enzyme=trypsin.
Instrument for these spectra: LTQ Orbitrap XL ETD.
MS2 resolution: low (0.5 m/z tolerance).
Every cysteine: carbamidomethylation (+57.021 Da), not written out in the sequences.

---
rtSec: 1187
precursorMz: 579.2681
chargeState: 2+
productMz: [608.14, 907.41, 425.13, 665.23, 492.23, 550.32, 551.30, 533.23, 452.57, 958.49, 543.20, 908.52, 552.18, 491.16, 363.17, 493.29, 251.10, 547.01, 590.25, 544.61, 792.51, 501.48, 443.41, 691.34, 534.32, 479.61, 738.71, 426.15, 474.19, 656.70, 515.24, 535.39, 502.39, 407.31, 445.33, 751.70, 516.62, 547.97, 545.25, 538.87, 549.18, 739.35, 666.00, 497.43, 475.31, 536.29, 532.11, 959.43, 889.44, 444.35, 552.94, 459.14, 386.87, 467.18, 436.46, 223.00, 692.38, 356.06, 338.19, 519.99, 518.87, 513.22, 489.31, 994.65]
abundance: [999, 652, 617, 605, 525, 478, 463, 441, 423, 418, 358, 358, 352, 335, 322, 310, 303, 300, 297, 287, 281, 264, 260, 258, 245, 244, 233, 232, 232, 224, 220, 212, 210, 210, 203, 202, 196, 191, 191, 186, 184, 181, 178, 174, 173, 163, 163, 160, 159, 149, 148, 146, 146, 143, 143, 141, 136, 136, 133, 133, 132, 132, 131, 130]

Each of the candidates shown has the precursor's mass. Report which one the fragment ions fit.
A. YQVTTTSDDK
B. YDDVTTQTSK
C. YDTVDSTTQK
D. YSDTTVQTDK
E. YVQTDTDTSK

D
Matches (b and y ions) = 4 for A, 4 for B, 3 for C, 10 for D and 5 for E.

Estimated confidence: confident, 99%
Identified fragments: 223.00 = a2, 251.10 = b2, 338.19 = a3, 363.17 = y3, 467.18 = b4, 474.19 = y4-NH3, 491.16 = y4, 590.25 = y5, 691.34 = y6, 692.38 = y6+i, 792.51 = y7, 889.44 = y8-H2O, 907.41 = y8, 908.52 = y8+i